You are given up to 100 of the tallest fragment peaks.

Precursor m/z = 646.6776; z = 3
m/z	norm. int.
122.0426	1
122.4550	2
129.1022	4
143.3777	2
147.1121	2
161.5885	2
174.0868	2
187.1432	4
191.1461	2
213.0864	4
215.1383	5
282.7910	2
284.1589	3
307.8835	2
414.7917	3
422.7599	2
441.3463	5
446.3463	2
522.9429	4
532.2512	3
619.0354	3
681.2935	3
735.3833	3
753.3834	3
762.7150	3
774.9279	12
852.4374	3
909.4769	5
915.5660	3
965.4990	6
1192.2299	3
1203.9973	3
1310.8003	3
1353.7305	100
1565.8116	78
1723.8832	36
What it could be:
#1 LTSAPDPATVRPEDVLEK [fairly confident, 90%]
Calculated mass: 1937.0106 Da
Mass error: +0.2 ppm
Intensity explained: 74%
Backbone bonds with an ion: 5 of 17
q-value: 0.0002
Order taken from the database: L1-T2, S3-A4, P5-D6, P7-A8, T9-E17
Interpreted peaks:
1353.7305  y12
1565.8116  y14
1723.8832  y16
215.1383  b2
213.0864  internal-PD
187.1432  a2
129.1022  y1-H2O
753.3834  b8
284.1589  b3-H2O
147.1121  y1

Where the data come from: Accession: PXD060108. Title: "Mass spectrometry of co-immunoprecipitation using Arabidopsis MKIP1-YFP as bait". The material is from Arabidopsis thaliana. Sample conditions: strain: Col-0; extract: anti-YFP co-immunoprecipitate. Digestion enzyme: trypsin. The instrument used was Q Exactive. Fragments with a clear isotope pattern were recalculated as singly charged ions.